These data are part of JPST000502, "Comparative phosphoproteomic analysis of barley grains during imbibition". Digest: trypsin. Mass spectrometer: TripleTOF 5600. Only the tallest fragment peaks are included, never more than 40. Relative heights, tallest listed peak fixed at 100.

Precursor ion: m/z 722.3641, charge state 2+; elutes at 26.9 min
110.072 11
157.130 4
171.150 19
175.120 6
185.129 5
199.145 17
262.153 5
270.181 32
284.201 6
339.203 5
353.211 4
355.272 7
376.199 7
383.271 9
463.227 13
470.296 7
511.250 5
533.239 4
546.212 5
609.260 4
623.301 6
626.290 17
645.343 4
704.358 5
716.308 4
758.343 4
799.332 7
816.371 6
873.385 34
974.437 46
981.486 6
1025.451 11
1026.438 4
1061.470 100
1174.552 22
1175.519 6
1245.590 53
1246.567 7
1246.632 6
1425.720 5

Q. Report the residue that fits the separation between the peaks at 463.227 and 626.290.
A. Spacing 163.063 -> tyrosine (Y), residue mass 163.063.

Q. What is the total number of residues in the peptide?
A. Its length is 14 residues.

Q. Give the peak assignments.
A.
y1 +R	175.120
y2 +S	262.153
y4 +GG	376.199
y5 +S	463.227
y6 +Y	626.290
y7 +W[Trp->Kynurenin]	816.371
y8 +G	873.385
y9 +T	974.437
y10 +S	1061.470
y11 +L	1174.552
y12 +A	1245.590
y12(2+)	623.301
b2 +VV	199.145
b3 +A	270.181
b4 +L	383.271
b5 +S	470.296
b9	981.486
y6-NH3	609.260
y7-NH3	799.332
a2	171.150
a4	355.272
internal AL	185.129

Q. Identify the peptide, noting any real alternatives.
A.
* VVALSTGW[Trp->Kynurenin]YSGGSR [90%]

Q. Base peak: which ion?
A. The ion y10 accounts for m/z 1061.470: the last 10 residues (STGWYSGGSR), charge 1+.

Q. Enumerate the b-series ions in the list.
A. b2, b3, b4, b5 and b9.

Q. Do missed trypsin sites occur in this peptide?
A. Zero missed sites.